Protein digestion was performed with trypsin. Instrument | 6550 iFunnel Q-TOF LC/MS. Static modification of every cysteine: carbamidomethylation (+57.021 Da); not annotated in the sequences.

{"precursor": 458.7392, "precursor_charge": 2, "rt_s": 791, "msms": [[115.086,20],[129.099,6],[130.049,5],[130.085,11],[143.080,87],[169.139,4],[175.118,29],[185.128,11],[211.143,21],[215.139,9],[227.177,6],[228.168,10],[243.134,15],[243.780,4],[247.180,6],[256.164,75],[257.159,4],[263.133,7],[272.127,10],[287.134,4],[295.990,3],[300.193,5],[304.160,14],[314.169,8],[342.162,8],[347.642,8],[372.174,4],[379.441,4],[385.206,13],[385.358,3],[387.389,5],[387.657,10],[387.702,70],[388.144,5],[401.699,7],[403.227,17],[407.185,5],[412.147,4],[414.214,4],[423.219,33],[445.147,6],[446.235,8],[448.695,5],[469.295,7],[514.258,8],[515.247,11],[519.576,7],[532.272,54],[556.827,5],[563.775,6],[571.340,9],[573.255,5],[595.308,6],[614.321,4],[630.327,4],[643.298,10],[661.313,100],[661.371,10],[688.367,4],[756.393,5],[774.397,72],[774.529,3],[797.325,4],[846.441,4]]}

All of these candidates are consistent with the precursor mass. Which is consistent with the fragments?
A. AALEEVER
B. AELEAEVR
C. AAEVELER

Best fit: A
Ion types: b and y; matched: 11 for A, 6 for B and 7 for C.

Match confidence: 99%
Peak annotations: y5+ 661.313, b2+ 143.080, b3+ 256.164, y6+ 774.397, y6++ 387.702, y4+ 532.272, y7++ 423.219, y1+ 175.118, a2+ 115.086, y3+ 403.227, int LE 243.134, y2+ 304.160, b4+ 385.206, int AL 185.128, y4-NH3+ 515.247, y5-H2O+ 643.298, a3+ 228.168, int LE-CO 215.139, int ALE 314.169, y4-H2O+ 514.258, b6-H2O+ 595.308, y6-H2O+ 756.393, int LEE 372.174, y2-NH3+ 287.134, y7-H2O++ 414.214